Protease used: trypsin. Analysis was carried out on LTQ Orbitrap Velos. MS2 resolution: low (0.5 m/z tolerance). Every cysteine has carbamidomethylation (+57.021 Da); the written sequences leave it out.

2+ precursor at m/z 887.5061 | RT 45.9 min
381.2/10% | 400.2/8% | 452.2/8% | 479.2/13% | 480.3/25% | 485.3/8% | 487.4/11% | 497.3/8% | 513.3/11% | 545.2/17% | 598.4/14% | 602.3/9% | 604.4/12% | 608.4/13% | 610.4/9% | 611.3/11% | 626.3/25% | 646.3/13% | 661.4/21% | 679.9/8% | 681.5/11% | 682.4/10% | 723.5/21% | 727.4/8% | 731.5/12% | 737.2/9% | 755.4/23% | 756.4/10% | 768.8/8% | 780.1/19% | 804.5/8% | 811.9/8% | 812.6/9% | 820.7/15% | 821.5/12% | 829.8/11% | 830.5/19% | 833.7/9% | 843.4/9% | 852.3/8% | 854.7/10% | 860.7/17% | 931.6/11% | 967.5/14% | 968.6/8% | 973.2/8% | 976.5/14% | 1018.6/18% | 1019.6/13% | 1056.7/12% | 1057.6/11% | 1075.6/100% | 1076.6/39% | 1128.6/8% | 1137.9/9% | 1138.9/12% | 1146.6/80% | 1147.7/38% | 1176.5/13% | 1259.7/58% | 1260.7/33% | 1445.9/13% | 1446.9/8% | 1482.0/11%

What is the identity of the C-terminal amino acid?
Lysine, K.

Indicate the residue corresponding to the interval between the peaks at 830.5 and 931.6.
The residue mass of threonine (T) is 101.0, which matches the gap of 101.1.

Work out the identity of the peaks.
487.4 -> y4 | 602.3 -> y5 | 731.5 -> y6 | 830.5 -> y7 | 931.6 -> y8 | 1018.6 -> y9 | 1075.6 -> y10 | 1146.6 -> y11 | 1259.7 -> y12 | 679.9 -> y13²⁺ | 1445.9 -> y14 | 723.5 -> y14²⁺ | 780.1 -> y15²⁺ | 843.4 -> b9 | 497.3 -> b5-H2O | 610.4 -> b6-H2O | 611.3 -> b6-NH3 | 681.5 -> b7-H2O | 1019.6 -> y9 M+1 | 1076.6 -> y10 M+1 | 1147.7 -> y11 M+1 | 1260.7 -> y12 M+1 | 1446.9 -> y14 M+1

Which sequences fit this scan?
1. QSISVLAGSTVEDVLKK (99%)

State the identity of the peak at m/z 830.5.
m/z 830.5 is due to y7, that is, the last 7 residues (VEDVLKK), charge 1+.

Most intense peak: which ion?
You are looking at y10 at m/z 1075.6, which corresponds to the last 10 residues (GSTVEDVLKK), charge 1+.